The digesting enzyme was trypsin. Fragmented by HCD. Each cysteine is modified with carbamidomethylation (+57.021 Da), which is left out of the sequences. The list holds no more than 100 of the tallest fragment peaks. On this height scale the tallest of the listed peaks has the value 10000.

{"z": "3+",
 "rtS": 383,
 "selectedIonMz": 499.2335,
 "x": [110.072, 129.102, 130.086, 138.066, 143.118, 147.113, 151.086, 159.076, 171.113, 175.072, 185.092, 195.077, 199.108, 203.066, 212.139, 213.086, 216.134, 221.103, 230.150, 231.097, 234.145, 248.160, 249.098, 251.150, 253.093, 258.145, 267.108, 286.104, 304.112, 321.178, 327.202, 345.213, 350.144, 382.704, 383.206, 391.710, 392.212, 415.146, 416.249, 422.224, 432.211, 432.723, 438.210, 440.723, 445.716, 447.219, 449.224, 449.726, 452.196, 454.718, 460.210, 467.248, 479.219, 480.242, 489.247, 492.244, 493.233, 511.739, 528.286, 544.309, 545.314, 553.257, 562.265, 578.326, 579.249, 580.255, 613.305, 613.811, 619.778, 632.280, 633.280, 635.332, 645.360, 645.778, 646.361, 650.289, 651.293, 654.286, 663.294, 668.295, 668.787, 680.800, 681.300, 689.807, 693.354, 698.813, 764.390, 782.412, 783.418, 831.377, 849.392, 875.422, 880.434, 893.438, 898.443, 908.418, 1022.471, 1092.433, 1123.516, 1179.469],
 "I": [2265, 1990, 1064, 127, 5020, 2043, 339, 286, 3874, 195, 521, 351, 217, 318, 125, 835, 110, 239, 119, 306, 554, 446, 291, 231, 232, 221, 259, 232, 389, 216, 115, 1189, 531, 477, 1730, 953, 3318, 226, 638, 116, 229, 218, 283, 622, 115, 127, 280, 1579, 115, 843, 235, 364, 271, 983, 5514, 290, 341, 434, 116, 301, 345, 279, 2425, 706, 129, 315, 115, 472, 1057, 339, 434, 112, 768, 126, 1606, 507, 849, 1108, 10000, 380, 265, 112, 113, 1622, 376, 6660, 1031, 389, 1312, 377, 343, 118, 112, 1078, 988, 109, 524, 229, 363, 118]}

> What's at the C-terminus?
Lysine, written K.

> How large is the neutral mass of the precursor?
A neutral mass of 1494.679 Da follows from (m/z − 1.00728) × 3.

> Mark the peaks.
147.113 = y1+ +K; 234.145 = y2+ +S; 321.178 = y3+ +S; 422.224 = y4+ +T; 578.326 = y5+ +R; 693.354 = y6+ +D; 764.390 = y7+ +A; 893.438 = y8+ +E; 447.219 = y8++; 1022.471 = y9+ +E; 511.739 = y9++; 1123.516 = y10+ +T; 562.265 = y10++; 619.778 = y11++ +D; 663.294 = y12++ +S; 698.813 = y13++ +A; 171.113 = b2+ +VA; 258.145 = b3+ +S; 129.102 = y1-H2O+; 130.086 = y1-NH3+; 216.134 = y2-H2O+; 875.422 = y8-H2O+; 438.210 = y8-H2O++; 553.257 = y10-H2O++; 654.286 = y12-H2O++; 689.807 = y13-H2O++; 143.118 = a2+; 230.150 = a3+; 493.233 = prec-H2O+++; 159.076 = internal-AS; 175.072 = internal-SS; 203.066 = internal-SD; 213.086 = internal-TE-H2O; 231.097 = internal-TE; 286.104 = internal-SDT-H2O; 304.112 = internal-SDT

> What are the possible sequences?
  VASDTEEADRTSSK, firm

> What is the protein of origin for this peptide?
Arginine-glutamic acid dipeptide repeats protein (RERE, Q9P2R6), residues 654 to 667.

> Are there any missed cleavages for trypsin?
1, after R10.

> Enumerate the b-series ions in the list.
b2 and b3.

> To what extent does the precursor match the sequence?
Expected m/z 499.2339; deviation -0.8 ppm.